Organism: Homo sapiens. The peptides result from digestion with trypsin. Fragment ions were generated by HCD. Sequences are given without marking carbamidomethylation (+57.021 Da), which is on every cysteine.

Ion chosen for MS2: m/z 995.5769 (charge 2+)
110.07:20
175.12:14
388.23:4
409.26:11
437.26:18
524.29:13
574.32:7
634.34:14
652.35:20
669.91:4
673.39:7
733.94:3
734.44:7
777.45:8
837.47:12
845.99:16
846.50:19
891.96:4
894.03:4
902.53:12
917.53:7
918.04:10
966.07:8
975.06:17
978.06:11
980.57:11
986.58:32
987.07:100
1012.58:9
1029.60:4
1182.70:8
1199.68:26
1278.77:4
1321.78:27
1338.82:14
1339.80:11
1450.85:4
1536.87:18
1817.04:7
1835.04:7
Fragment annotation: 175.12 y1 +R | 388.23 y4 +GVG | 574.32 y5 +W | 673.39 y6 +V | 1029.60 y9 +SIR | 1338.82 y12 +PIV | 669.91 y12²⁺ | 733.94 y13²⁺ +Q | 777.45 y14²⁺ +S | 845.99 y15²⁺ +H | 902.53 y16²⁺ +L | 437.26 b4 | 524.29 b5 +S | 652.35 b6 +Q | 1012.58 y9-NH3 | 1321.78 y12-NH3 | 1536.87 y14-NH3 | 837.47 y15-NH3²⁺ | 894.03 y16-NH3²⁺ | 634.34 b6-H2O | 409.26 a4 | 986.58 prec-H2O²⁺ | 987.07 prec-NH3²⁺ | 110.07 immonium H | 846.50 y15²⁺ iso1
Candidate: SVLHSQPIVSIRVWGVGR - 99%
Mods: none; Chemical formula: C90H148N28O23; Theoretical neutral mass: 1989.1272 Da; Species: Homo sapiens